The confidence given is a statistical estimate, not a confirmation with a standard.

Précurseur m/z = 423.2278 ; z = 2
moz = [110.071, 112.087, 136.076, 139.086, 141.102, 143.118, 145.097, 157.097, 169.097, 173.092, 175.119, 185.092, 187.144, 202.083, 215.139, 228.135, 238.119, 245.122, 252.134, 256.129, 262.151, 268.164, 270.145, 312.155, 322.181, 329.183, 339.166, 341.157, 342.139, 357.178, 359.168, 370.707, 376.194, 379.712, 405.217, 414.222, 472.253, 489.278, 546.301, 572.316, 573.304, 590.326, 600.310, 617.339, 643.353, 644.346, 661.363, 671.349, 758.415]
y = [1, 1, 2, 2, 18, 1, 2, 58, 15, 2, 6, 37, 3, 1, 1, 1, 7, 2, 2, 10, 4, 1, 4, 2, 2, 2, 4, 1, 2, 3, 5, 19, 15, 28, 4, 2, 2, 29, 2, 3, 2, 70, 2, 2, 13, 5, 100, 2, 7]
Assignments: 661.363 [y6], 157.097 [a2], 185.092 [b2], 379.712 [y7 2+], 370.707 [y7-H2O 2+], 643.353 [y6-H2O], 758.415 [y7], 175.119 [y1], 262.151 [y2], 322.181 [y6-H2O 2+], 245.122 [y2-NH3], 414.222 [precursor-H2O 2+], 112.087 [Imm-R-NH3]
Peptide: SPSKSPSR
Assignment confidence: 0.65
Also possible: SPETKQR (0.20)
Another sequence also explains some of the peaks.
Measured neutral mass: 844.441 Da

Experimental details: The biological source of the sample is Homo sapiens. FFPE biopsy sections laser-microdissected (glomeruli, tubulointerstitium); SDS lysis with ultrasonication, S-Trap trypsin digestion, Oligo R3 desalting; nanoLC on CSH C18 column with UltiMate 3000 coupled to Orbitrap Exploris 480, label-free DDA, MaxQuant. Sample conditions: material: laser-microdissected kidney biopsy tissue (FFPE); clinical group: idiopathic nephrotic syndrome. Protein digestion was performed with trypsin. The spectra come from Orbitrap Exploris 480, and fragmentation was by HCD.